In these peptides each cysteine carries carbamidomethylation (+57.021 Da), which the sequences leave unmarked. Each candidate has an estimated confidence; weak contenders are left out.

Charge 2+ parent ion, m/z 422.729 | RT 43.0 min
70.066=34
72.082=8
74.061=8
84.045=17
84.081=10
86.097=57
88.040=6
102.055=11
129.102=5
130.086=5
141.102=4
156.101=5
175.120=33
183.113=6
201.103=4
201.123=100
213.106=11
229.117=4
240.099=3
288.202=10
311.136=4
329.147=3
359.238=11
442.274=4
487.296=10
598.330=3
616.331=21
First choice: DIEQAIR
Est. probability: 98%
PTMs: none
Share of listed intensity explained: 73%
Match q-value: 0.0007
What each peak is:
70.066=34 [none]
72.082=8 [none]
74.061=8 [none]
84.045=17 [immonium E-H2O]
84.081=10 [none]
86.097=57 [immonium L/I]
88.040=6 [a1]
102.055=11 [immonium E]
129.102=5 [none]
130.086=5 [none]
141.102=4 [none]
156.101=5 [none]
175.120=33 [y1]
183.113=6 [none]
201.103=4 [none]
201.123=100 [a2]
213.106=11 [none]
229.117=4 [b2]
240.099=3 [none]
288.202=10 [y2]
311.136=4 [int EQA-H2O]
329.147=3 [int EQA]
359.238=11 [y3]
442.274=4 [none]
487.296=10 [y4]
598.330=3 [y5-H2O]
616.331=21 [y5]

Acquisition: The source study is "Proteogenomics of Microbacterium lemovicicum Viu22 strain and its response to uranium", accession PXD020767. The material is from Microbacterium sp. LEw-1055. Recorded for this sample: strain: Viu22. Digestion of the proteins employed trypsin. The data come from Q Exactive HF.